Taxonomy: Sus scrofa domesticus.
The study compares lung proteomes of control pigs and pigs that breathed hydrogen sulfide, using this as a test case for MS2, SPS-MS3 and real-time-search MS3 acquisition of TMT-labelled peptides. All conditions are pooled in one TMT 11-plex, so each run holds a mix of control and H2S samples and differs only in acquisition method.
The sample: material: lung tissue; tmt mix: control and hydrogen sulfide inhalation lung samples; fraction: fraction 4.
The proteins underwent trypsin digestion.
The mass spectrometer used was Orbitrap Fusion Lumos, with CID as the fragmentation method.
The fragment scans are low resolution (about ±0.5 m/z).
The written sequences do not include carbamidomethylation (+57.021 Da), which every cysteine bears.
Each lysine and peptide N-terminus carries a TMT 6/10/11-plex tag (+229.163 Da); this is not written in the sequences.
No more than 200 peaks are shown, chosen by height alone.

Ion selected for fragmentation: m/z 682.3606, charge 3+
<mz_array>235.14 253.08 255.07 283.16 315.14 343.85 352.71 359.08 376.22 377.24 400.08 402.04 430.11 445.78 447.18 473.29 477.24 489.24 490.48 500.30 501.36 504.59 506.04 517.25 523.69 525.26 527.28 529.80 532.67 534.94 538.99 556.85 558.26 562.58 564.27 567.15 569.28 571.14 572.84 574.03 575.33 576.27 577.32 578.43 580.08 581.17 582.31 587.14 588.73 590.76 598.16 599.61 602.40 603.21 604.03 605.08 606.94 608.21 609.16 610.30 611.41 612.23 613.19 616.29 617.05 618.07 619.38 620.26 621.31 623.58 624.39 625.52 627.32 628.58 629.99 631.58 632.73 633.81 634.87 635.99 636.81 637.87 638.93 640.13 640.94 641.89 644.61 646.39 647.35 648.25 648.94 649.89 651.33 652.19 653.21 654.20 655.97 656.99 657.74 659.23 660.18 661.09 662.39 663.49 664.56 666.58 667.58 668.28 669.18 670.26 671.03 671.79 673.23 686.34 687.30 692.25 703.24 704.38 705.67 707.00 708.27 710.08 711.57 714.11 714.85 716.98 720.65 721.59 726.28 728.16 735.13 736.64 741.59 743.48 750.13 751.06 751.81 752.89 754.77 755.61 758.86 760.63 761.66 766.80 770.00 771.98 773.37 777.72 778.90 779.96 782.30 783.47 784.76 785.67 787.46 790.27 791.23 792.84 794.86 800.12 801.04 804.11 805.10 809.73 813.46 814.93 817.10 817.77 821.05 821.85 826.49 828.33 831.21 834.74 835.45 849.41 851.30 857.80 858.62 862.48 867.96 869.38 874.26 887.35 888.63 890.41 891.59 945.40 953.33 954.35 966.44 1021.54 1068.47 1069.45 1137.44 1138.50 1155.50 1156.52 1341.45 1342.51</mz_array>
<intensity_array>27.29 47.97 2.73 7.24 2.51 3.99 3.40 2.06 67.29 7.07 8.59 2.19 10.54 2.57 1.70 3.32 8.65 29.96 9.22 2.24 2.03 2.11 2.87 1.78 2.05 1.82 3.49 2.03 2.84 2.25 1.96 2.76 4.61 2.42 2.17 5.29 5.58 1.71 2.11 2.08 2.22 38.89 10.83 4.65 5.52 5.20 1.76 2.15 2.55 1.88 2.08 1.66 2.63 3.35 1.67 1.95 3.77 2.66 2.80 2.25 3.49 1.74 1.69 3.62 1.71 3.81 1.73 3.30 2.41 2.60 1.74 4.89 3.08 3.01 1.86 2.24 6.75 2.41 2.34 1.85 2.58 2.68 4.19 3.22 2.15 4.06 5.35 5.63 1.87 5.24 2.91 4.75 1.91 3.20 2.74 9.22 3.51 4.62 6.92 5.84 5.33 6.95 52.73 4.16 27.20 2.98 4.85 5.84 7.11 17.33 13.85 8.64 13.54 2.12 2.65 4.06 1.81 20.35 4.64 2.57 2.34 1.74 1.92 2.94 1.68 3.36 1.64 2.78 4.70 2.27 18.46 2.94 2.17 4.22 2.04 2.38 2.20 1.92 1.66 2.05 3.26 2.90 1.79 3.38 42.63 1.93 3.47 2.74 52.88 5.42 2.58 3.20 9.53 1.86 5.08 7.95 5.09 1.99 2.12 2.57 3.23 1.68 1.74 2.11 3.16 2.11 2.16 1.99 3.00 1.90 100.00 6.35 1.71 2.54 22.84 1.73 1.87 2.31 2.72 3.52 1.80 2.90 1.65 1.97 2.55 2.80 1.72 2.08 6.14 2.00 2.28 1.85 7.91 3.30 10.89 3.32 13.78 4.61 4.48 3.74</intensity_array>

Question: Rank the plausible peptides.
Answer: NFADIYDSWQSIK
Match confidence: secure, 99%

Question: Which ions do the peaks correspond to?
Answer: 376.22 is y1; 377.24 is y1 13C; 477.24 is b6^2; 489.24 is y2 or y6^2; 576.27 is y3; 577.32 is y3 13C; 662.39 is b9-18^2; 704.38 is y4; 735.13 is b10^2; 770.00 is b11-18^2; 778.90 is b11^2; 790.27 is b5; 791.23 is b5 13C; 826.49 is b12-18^2; 835.45 is b12^2; 890.41 is y5; 891.59 is y5 13C; 1068.47 is b7; 1069.45 is b7 13C; 1137.44 is b8-18; 1155.50 is b8; 1156.52 is b8 13C

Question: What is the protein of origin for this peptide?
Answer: Alpha-galactosidase (GLA, A0A8D0TXA7), residues 232 to 244 (other genes whose proteins hold it: 1).

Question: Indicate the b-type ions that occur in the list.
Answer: b5, b6, b7, b8, b10, b11 and b12.